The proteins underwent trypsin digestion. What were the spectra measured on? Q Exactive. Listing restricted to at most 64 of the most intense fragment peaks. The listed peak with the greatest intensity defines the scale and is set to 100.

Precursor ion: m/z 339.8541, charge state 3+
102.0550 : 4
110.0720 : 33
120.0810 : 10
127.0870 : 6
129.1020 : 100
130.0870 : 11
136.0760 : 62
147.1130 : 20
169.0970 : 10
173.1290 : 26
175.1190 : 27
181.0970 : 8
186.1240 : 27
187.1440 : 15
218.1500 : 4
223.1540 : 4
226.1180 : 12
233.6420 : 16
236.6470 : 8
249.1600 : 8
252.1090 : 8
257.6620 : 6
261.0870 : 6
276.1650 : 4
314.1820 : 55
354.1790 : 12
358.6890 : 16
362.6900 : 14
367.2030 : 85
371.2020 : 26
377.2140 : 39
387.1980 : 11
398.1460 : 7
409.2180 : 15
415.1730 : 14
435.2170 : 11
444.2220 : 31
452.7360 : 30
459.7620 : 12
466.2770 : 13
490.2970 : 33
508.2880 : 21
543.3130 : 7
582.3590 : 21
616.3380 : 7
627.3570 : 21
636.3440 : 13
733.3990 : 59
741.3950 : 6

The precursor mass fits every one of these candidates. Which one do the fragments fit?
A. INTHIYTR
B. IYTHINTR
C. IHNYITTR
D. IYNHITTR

D (IYNHITTR).

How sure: near certain
Labelled peaks: 110.0720 is immonium H; 136.0760 is immonium Y; 175.1190 is y1; 236.6470 is y4-H2O²⁺; 249.1600 is a2; 276.1650 is y2; 314.1820 is y5²⁺; 362.6900 is b6-H2O²⁺; 371.2020 is y6²⁺; 377.2140 is y3; 415.1730 is internal YNH; 444.2220 is y7-NH3²⁺; 452.7360 is y7²⁺; 490.2970 is y4; 627.3570 is y5; 741.3950 is y6